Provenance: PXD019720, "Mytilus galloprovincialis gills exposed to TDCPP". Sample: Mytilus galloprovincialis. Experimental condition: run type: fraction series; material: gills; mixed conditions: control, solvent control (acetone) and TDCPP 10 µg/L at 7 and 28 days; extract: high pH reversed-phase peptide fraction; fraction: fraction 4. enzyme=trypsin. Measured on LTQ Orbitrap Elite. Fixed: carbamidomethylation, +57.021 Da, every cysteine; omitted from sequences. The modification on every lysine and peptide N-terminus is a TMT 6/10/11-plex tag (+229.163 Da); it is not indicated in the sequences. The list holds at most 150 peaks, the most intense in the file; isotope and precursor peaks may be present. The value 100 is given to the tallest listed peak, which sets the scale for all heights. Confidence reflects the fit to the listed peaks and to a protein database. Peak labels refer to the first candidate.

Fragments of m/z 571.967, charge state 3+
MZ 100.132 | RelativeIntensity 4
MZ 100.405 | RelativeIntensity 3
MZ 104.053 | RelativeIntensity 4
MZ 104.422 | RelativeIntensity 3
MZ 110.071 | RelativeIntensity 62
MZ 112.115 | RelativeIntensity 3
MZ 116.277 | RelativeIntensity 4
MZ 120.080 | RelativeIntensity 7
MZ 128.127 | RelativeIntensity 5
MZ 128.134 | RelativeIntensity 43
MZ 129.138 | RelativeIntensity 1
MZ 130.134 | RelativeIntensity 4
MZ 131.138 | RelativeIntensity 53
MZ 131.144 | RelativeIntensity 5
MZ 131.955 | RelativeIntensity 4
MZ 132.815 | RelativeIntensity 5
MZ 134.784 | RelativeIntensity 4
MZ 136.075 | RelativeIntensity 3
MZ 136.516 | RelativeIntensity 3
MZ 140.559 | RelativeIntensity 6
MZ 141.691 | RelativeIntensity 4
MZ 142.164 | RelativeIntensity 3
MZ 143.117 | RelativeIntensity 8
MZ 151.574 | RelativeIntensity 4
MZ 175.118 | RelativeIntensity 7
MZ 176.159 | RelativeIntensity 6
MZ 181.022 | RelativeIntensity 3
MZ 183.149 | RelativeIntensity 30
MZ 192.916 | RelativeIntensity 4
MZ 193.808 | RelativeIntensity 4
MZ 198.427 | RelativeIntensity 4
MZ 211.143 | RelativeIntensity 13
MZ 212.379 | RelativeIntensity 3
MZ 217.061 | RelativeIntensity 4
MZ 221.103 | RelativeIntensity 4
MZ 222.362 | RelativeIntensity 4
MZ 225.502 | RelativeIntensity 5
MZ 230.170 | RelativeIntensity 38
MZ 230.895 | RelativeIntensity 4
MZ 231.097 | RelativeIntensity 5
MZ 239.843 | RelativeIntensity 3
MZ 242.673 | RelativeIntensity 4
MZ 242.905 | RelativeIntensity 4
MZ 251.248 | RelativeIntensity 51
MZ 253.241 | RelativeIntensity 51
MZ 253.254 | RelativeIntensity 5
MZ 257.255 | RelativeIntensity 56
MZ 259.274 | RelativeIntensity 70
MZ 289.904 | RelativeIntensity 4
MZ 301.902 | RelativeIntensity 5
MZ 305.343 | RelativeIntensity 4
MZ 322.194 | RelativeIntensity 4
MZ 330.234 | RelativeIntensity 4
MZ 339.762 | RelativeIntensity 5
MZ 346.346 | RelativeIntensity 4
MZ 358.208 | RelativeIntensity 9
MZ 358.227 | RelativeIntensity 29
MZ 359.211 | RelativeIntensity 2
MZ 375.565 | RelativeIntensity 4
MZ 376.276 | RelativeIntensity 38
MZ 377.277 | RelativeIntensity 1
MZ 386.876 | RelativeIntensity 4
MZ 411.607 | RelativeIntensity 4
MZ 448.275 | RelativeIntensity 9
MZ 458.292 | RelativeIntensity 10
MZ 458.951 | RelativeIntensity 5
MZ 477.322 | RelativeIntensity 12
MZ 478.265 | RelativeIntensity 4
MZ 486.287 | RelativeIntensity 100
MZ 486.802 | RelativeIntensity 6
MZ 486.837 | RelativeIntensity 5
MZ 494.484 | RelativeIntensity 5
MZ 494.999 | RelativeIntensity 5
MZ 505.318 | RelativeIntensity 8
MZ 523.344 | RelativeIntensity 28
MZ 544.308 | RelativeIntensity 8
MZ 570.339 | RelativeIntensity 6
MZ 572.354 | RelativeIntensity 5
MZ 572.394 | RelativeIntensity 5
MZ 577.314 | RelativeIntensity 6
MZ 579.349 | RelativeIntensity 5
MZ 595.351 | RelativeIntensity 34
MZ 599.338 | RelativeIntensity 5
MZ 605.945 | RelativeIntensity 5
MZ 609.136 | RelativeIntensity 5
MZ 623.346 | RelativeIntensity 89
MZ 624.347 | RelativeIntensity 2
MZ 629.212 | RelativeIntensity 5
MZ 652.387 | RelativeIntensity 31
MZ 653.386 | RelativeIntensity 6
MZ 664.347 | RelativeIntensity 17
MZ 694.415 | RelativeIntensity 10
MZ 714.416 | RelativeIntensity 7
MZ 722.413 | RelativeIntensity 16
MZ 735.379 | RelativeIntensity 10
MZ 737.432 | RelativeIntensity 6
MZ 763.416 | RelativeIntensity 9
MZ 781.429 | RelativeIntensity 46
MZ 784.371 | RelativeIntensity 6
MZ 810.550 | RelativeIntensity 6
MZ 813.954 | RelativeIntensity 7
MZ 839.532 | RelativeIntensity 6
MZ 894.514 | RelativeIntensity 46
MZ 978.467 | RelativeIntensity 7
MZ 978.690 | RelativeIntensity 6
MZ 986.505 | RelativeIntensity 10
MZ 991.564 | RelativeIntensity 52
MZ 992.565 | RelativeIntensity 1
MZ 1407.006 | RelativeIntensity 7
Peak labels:
y_1	376.276
y_2	477.322
b_2	448.275
b_3	577.314
b_4	664.347
b_5	735.379
b_7	978.467
immonium M	104.053
immonium F	120.080
cleaved tag	230.170
reporter ion	128.127
reporter ion	128.134
reporter ion	129.138
reporter ion	130.134
reporter ion	131.138
reporter ion	131.144
y_1 13C	377.277
Rank 1: AFESAENMQTK, probability 0.90
PTMs: only the fixed ones | Elemental formula: C68[13C]8H122N16[15N]2O24S | Monoisotopic mass: 1712.8809 Da | Bonds covered: 7 of 10 | Source protein: Glutathione S-transferase (MGAL_10B042875, A0A8B6BDZ8) | Protein positions: 114-124 | Order not fixed by the main ion series: A1-F2, E6-N7, M8-Q9
Likely interfering peptide: QQHVPLEEFK, 3+, precursor 571.66. Ions: b_2 486.287, y_2 523.344, b_3 623.346, y_3 652.387, b_4 722.413, y_4 781.429, y_5 894.514, y_6 991.564